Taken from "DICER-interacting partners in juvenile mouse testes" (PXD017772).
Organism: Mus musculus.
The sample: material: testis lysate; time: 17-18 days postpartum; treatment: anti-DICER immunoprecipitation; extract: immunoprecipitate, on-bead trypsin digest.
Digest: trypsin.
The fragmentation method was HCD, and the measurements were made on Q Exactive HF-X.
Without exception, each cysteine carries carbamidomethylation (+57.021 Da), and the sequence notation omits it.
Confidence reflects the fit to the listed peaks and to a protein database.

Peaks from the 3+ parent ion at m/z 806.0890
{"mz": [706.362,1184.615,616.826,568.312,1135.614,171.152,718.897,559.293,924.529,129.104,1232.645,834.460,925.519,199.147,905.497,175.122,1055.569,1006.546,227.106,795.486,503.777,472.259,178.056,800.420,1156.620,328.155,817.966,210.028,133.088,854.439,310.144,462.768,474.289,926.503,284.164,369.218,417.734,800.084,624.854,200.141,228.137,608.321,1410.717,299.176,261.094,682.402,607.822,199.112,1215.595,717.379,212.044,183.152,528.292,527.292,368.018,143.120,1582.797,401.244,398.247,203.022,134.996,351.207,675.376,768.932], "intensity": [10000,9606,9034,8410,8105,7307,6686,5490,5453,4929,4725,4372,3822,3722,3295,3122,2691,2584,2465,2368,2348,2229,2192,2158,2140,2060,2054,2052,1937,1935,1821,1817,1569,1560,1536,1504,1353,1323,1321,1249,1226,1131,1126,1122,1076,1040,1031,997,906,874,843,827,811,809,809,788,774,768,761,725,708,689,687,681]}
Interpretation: SPVRELLEMEPETAKFSPAER, 90%
Modifications: none
Calculated mass: 2415.2104 Da
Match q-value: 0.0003
Source protein: Endoribonuclease Dicer (Dicer1, Q8R418)
Taxon: Mus musculus
Observed mass: 2415.245 Da
Peak assignments:
175.122: y1
472.259: y4
559.293: y5
706.362: y6
834.460: y7
417.734: y7 2+
905.497: y8
1006.546: y9
503.777: y9 2+
1232.645: y11
616.826: y11 2+
284.164: b3
682.402: b6
795.486: b7
398.247: b7 2+
924.529: b8
462.768: b8 2+
1055.569: b9
528.292: b9 2+
1184.615: b10
1410.717: b12
1582.797: b14
607.822: y11-H2O 2+
1156.620: a10
800.084: p-H2O 3+
800.420: p-NH3 3+
199.112: int. EP-CO
200.141: int. AK
227.106: int. EP
261.094: int. EM
310.144: int. PET-H2O
328.155: int. PET
527.292: int. PETAK
608.321: y11-H2O 2+ M+1